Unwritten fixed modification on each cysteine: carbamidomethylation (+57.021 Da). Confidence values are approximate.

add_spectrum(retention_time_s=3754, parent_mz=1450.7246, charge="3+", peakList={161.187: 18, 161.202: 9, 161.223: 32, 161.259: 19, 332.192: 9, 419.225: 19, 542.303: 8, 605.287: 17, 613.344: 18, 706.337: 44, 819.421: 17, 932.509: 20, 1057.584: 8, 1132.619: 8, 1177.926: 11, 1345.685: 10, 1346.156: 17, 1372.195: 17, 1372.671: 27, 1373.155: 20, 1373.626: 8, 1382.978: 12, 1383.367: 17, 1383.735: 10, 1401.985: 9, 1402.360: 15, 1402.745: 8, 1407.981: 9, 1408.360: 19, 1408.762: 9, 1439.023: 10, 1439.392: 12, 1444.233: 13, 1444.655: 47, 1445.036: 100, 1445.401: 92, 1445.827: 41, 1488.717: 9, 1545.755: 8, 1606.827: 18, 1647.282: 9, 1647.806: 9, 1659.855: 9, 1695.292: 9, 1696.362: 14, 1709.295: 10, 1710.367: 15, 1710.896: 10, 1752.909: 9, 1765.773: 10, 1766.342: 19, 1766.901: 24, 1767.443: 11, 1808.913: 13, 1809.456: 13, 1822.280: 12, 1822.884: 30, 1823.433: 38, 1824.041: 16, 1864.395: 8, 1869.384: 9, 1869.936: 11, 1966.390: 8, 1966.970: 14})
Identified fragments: 605.287 [b4] | 706.337 [b5] | 819.421 [b6] | 932.509 [b7] | 1445.036 [precursor-NH3 3+] | 1647.806 [y14-NH3]
Proposed sequence: [+27.9949]-RCLFTLLGHLDYIRTTFFHHEYPWILSASDDQTIR
Estimated probability: 0.40

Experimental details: The biological material was derived from Mus musculus. The study asks whether the muscle-specific E3 ubiquitin ligase MuRF1 is required for muscle wasting caused by pancreatic cancer. Wild-type and MuRF1 knockout mice received orthotopic KPC pancreatic tumor cells or saline (sham), and tibialis anterior muscles were collected over tumor progression. This dataset covers the ubiquitinome, measured on pooled muscle samples per group. Conditions of this sample: material: tibialis anterior muscle (pooled); extract: diGly (K-ε-GG) ubiquitin remnant peptide enrichment. The sample was digested using trypsin. Spectra from Orbitrap Fusion Lumos, fragmentation method HCD.